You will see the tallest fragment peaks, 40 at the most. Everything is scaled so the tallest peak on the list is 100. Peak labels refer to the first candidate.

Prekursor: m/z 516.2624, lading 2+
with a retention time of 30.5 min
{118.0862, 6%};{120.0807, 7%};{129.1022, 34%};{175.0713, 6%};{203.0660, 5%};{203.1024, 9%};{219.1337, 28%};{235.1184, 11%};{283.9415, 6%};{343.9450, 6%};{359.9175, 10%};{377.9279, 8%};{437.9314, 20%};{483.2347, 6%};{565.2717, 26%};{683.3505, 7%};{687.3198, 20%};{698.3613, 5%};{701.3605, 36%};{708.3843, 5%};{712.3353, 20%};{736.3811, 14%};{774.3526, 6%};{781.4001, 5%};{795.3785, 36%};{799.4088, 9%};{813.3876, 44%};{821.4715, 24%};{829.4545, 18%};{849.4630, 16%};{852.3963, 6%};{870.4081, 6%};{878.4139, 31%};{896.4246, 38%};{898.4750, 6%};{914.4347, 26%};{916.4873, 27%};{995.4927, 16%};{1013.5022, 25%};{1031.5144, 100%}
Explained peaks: 118.09 -> y1, 219.13 -> y2, 701.36 -> y6, 829.45 -> y7, 916.49 -> y8, 203.07 -> b2, 565.27 -> b5, 712.34 -> b6, 813.39 -> b7, 914.43 -> b8, 683.35 -> y6-H2O, 898.48 -> y8-H2O, 795.38 -> b7-H2O, 896.42 -> b8-H2O, 175.07 -> a2, 1031.51 -> p, 203.10 -> int TT, 235.12 -> int PH, 483.23 -> int PHFT, 120.08 -> imm. F
Match: DSKPHFTTV (99%)
Mods: none
Molecular formula: C46H70N12O15
Share of listed intensity explained: 63%
Bond coverage: 7 of 8
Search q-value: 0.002
Protein match: Protein C-mannosyl-transferase DPY19L1 (DPY19L1, Q2PZI1)
Location: 653-661
Protein's organism: Homo sapiens
Observed mass: 1030.510 Da

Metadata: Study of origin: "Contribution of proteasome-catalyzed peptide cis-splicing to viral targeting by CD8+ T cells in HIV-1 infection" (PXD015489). The analysed material came from Homo sapiens. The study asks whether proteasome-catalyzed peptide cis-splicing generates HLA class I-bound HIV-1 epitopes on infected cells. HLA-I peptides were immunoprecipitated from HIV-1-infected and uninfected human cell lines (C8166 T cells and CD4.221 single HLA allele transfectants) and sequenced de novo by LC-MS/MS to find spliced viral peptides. Sample conditions: strain: C8166; material: T cell line cells; treatment: uninfected; extract: HLA class I-bound peptides (W6/32 immunoprecipitation). Protease treatment was omitted before the peptides were measured. Acquired on Orbitrap Fusion Lumos.